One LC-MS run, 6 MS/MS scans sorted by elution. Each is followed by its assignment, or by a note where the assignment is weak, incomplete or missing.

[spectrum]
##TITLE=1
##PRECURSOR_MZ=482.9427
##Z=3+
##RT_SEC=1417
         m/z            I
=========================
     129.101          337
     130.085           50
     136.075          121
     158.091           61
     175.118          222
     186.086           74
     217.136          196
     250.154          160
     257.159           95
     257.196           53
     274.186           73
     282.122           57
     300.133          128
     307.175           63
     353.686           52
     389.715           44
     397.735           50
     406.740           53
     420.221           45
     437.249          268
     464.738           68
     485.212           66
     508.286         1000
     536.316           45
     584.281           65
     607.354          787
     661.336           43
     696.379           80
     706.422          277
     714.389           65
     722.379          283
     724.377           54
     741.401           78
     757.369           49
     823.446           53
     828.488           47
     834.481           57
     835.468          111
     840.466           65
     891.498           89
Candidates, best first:
#1 KKPW(+15.99)GQVVAYVR (0.70)
Matched peaks: 175.118 y1, 274.186 y2, 437.249 y3, 508.286 y4, 607.354 y5, 706.422 y6, 834.481 y7, 891.498 y8, 257.196 b2, 129.101 b2²⁺, 307.175 b5²⁺, 741.401 b6, 840.466 b7, 158.091 y1-NH3, 257.159 y2-NH3, 420.221 y3-NH3, 724.377 b6-NH3, 823.446 b7-NH3, 186.086 int GQ, 300.133 int PW(+15.99), 485.212 int PW(+15.99)GQ, 584.281 int PW(+15.99)GQV, 136.075 imm. Y

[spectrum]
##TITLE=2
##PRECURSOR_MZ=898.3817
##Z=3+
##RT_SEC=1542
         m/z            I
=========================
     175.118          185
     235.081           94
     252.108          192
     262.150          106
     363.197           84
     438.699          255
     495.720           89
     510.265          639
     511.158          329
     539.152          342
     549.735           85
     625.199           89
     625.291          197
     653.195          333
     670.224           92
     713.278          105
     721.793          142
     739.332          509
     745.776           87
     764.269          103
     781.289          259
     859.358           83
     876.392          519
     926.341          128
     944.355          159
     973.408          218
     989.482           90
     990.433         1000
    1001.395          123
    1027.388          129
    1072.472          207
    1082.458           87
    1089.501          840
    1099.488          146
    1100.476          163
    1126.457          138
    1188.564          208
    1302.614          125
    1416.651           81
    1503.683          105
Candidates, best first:
#1 C(+39.99)EEHNKYM(+15.99)VSNNVVNHNDFTSR (0.70)
Matched peaks: 175.118 y1, 262.150 y2, 363.197 y3, 510.265 y4, 625.291 y5, 739.332 y6, 876.392 y7, 438.699 y7²⁺, 990.433 y8, 495.720 y8²⁺, 1089.501 y9, 1188.564 y10, 1302.614 y11, 1416.651 y12, 1503.683 y13, 539.152 b4, 653.195 b5, 781.289 b6, 944.355 b7, 859.358 y7-NH3, 973.408 y8-NH3, 1072.472 y9-NH3, 764.269 b6-NH3, 926.341 b7-H2O, 1027.388 b8-CH4SO, 1126.457 b9-CH4SO, 511.158 a4, 625.199 a5, 252.108 int HN

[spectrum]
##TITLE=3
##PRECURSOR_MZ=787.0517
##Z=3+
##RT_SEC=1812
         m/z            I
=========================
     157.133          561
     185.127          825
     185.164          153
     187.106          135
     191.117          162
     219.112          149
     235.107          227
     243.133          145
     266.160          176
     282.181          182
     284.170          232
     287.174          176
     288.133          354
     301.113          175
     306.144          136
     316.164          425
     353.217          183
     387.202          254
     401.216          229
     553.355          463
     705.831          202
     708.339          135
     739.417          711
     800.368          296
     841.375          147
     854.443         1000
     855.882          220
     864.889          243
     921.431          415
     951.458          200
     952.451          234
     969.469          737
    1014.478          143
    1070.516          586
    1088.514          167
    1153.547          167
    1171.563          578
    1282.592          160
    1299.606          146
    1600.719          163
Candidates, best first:
#1 IAFSVIEGDQQTTN(+0.98)DADRIHK (0.98)
Backbone bonds with an ion: 12 of 20
Protein match: Hydrogenase accessory protein HypB (Fjoh_3904, A5FD02)
Location: 126-146
Residues whose order the peaks leave open: I1-A2, S4-V5, G8-Q11, A16-D17, R18-I19, H20-K21
Matched peaks: 284.170 y2, 553.355 y4, 739.417 y6, 854.443 y7, 969.469 y8, 1070.516 y9, 1171.563 y10, 800.368 y14²⁺, 864.889 y15²⁺, 921.431 y16²⁺, 1014.478 y18²⁺, 185.127 b2, 266.160 y2-H2O, 951.458 y8-H2O, 952.451 y8-NH3, 1153.547 y10-H2O, 1282.592 y11-NH3, 705.831 y12-NH3²⁺, 855.882 y15-H2O²⁺, 401.216 b4-H2O, 157.133 a2, 187.106 int SV, 191.117 int AF-CO, 219.112 int AF, 235.107 int FS, 243.133 int IE, 288.133 int AFS-H2O, 301.113 int GDQ, 306.144 int AFS

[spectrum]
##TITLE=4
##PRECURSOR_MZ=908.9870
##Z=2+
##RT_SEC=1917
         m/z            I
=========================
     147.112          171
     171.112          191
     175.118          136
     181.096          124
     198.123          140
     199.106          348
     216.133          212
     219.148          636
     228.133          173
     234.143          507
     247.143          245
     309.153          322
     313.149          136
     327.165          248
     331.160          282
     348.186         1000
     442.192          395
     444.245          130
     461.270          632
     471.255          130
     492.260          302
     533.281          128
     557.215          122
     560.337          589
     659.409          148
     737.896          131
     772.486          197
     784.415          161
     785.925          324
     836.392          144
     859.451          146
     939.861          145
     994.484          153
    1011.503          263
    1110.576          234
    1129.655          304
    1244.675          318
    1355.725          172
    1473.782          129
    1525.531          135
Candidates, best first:
#1 VFPTQN(+0.98)DKNLVVINSK (0.95)
Backbone bonds with an ion: 12 of 15
Protein match: Pyrrolo-quinoline quinone repeat domain-containing protein (Fjoh_0237, A5FNF3)
Location: 232-247
Residues whose order the peaks leave open: T4-Q5, D7-N9
Matched peaks: 147.112 y1, 234.143 y2, 348.186 y3, 461.270 y4, 560.337 y5, 659.409 y6, 772.486 y7, 1129.655 y10, 1244.675 y11, 1473.782 y13, 785.925 y14²⁺, 859.451 y15²⁺, 247.143 b2, 216.133 y2-H2O, 331.160 y3-NH3, 444.245 y4-NH3, 219.148 a2, 171.112 int PT-CO, 181.096 int PT-H2O, 199.106 int PT, 228.133 int NL, 309.153 int PTQ-H2O, 327.165 int PTQ, 442.192 int PTQN(+0.98), 471.255 int DKNL, 557.215 int PTQN(+0.98)D

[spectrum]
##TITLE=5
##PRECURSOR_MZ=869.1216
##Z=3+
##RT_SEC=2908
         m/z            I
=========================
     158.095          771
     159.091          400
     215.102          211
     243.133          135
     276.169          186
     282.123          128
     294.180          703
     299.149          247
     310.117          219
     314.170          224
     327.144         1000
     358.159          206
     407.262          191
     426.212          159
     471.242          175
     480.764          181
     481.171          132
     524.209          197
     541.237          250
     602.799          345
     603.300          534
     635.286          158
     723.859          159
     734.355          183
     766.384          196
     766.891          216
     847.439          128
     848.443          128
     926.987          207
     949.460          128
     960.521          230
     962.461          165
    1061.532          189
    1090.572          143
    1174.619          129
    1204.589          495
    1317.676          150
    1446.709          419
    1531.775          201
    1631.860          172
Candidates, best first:
#1 (+26.02)-NWVDVIPHREDVLLEDIEIFK (0.35)
Matched peaks: 294.180 y2, 407.262 y3, 926.987 y15²⁺, 1090.572 y18²⁺, 327.144 b2, 426.212 b3, 541.237 b4, 276.169 y2-H2O, 310.117 b2-NH3, 524.209 b4-NH3, 848.443 b14-NH3²⁺, 299.149 a2, 314.170 int VDV, 358.159 int LED, 471.242 int LLED, 635.286 int PHRED, 734.355 int PHREDV, 159.091 imm. W

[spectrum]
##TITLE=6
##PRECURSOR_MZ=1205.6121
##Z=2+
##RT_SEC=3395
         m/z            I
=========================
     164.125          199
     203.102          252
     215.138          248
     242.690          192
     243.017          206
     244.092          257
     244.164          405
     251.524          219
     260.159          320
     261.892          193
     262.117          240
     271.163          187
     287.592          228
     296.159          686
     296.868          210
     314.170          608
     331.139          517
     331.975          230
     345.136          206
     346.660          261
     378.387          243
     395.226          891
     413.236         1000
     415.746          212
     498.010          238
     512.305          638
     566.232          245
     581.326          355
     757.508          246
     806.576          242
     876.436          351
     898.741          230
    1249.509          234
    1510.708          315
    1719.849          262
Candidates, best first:
#1 (+26.02)-VSTVVSNYGLLTNEEYIELIQ (0.40)
Matched peaks: 260.159 y2, 314.170 b3, 413.236 b4, 512.305 b5, 876.436 b8, 296.159 b3-H2O, 395.226 b4-H2O, 581.326 b6-H2O, 215.138 int LT, 244.092 int NE, 345.136 int TNE

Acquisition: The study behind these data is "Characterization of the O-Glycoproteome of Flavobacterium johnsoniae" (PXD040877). The sample was obtained from Flavobacterium johnsoniae UW101. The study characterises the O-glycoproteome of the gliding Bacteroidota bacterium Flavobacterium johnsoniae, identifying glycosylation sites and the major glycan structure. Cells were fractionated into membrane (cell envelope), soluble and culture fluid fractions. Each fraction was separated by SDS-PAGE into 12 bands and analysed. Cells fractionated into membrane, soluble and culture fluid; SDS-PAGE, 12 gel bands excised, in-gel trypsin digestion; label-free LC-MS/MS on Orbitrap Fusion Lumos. The sample: strain: UW101; material: soluble fraction; extract: SDS-PAGE gel bands, trypsin digest. Proteolysis was carried out with trypsin. Tandem mass spectra were obtained on Orbitrap Fusion Lumos.